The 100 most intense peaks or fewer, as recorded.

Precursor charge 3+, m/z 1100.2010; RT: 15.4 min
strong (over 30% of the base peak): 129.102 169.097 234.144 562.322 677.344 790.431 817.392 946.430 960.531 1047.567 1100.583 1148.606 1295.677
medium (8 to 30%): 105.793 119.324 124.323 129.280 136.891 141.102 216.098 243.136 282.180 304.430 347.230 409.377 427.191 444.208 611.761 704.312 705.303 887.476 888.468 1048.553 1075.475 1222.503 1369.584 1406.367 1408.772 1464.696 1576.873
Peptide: KTTDEELEEM[+15.9949]LESGNPAIFTSGIIDSQISK
Assignment confidence: 99%
Mods: oxidation on M10; Monoisotopic mass: 3297.5810 Da; Error: +0.1 ppm; Bond coverage: 16 of 29; Precursor neutral mass: 3297.581 Da
Peaks accounted for: y1-H2O = 129.102 | int. PA-CO = 141.102 | int. PA = 169.097 | int. SQ = 216.098 | y2 = 234.144 | int. PAI = 282.180 | y3 = 347.230 | int. IDSQ = 444.208 | y5 = 562.322 | b10++ = 611.761 | y6 = 677.344 | b6 = 704.312 | y7 = 790.431 | b7 = 817.392 | b8 = 946.430 | y9 = 960.531 | y10 = 1047.567 | b9 = 1075.475 | y11 = 1148.606 | b10 = 1222.503 | y12 = 1295.677 | y13 = 1408.772 | y15 = 1576.873

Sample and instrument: Digest: trypsin. Spectra were acquired on Orbitrap Fusion Lumos.